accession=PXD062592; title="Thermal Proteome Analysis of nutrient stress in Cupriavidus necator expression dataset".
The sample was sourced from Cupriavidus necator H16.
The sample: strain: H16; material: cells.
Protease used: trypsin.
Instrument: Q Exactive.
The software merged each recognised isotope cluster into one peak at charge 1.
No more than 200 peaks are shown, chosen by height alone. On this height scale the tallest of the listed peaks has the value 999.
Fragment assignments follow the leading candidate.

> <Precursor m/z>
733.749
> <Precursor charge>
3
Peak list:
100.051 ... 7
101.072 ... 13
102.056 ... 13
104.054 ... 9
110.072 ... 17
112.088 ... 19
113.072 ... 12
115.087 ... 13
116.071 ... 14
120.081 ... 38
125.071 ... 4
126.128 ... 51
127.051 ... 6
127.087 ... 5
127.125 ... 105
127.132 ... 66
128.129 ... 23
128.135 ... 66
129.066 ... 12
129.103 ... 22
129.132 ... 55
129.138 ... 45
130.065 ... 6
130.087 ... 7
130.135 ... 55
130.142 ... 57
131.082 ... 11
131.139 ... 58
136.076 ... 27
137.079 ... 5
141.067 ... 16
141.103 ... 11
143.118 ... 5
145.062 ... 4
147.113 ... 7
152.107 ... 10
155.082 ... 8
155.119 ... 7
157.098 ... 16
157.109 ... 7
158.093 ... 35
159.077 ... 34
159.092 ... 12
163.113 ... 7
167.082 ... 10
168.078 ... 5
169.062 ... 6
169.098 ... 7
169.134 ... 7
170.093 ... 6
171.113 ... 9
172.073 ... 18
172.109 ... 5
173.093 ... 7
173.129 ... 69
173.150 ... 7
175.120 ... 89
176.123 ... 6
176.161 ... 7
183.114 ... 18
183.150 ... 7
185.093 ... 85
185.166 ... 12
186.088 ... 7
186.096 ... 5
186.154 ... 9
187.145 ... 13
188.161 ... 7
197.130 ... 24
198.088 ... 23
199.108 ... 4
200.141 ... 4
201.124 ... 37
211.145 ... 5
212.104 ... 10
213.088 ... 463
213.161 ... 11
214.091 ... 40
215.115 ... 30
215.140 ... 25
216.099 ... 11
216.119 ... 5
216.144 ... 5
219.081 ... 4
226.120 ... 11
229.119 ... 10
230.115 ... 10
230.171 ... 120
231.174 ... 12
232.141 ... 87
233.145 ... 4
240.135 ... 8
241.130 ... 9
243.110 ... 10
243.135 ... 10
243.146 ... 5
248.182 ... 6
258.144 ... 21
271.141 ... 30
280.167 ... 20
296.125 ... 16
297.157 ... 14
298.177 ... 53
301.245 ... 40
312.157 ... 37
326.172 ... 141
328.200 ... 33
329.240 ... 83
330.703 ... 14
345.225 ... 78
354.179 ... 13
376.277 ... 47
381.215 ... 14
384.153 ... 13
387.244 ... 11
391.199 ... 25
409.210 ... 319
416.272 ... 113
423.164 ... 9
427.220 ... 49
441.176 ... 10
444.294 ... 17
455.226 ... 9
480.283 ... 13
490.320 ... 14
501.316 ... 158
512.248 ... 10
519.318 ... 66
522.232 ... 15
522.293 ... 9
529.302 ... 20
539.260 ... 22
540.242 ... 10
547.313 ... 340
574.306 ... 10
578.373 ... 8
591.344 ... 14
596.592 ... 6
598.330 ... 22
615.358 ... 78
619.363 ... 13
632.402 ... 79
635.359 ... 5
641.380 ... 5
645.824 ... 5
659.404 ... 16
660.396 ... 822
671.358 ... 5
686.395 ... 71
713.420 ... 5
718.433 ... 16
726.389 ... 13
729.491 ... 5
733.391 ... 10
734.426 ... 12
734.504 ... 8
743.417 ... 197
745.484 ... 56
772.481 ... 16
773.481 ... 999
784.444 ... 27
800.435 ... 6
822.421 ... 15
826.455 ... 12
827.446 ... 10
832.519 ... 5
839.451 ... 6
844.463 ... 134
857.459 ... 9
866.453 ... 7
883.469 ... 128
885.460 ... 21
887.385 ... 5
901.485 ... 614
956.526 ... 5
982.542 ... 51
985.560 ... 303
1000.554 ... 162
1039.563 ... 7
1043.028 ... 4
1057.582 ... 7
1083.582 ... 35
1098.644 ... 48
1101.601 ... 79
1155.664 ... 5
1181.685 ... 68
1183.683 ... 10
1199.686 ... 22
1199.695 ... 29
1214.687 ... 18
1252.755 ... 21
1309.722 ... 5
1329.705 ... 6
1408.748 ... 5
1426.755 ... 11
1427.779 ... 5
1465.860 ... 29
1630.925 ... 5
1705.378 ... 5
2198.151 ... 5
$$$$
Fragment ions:
101.072	internal GA-CO
104.054	M immonium
112.088	R-NH3 immonium
126.128	reporter
127.125	reporter
127.132	reporter
128.129	reporter
128.135	reporter
129.066	internal GA
129.103	internal VG-CO
129.132	reporter
129.138	reporter
130.135	reporter
130.142	reporter
131.082	internal GT-CO
131.139	reporter
141.067	internal GT-H2O
143.118	internal IG-CO
157.098	internal VG
157.109	y1-H2O
158.093	y1-NH3
159.077	internal GT
171.113	internal IG
172.073	internal NG
173.129	internal TV-CO
175.120	y1
176.123	y1 isotope
183.114	internal TV-H2O
183.150	internal LP-CO
185.093	internal PD-CO
185.166	internal VI-CO
186.088	internal AN
186.096	internal PD-CO isotope
187.145	internal LT-CO
197.130	internal LT-H2O
198.088	internal GTG-H2O
201.124	internal TV
211.145	internal LP
212.104	internal TGA-H2O
213.088	internal PD
213.161	internal VI
214.091	internal PD isotope
215.115	y2-NH3
215.140	internal LT
216.099	internal GTG
216.119	y2-NH3 isotope
216.144	internal LT isotope
219.081	internal SM
229.119	internal DL
230.115	internal TGA
230.171	intact tag
231.174	intact tag isotope
232.141	y2
233.145	y2 isotope
240.135	internal TVG-H2O
243.110	internal GAN
258.144	internal TVG
271.141	internal NGV
301.245	a1
326.172	internal LPD
328.200	y3-NH3
329.240	b1
345.225	y3
416.272	b2
427.220	internal PDLT
444.294	y4
501.316	y5
519.318	a3
529.302	b3-H2O
547.313	b3
598.330	y6-NH3
615.358	y6
632.402	a4
660.396	b4
686.395	y7
726.389	y8-NH3
743.417	y8
745.484	a5
773.481	b5
826.455	y9-H2O
827.446	y9-NH3
844.463	y9
883.469	y10-H2O
901.485	y10
982.542	y11-H2O
985.560	b7
1000.554	y11
1098.644	b8
1101.601	y12
1181.685	b9-H2O
1199.695	b9
1214.687	y13
1329.705	y14
1408.748	y15-H2O
1426.755	y15
Best candidate: (+229.16)-VSMLLPDLTVGTGANGVIGR (99%)
Calculated mass: 2198.2296 Da
Matched intensity: 83%
Bonds covered: 19 of 19
Source protein: Superoxide dismutase [Cu-Zn] (H16_B1110, Q0K273)
Stretches of unproven order: none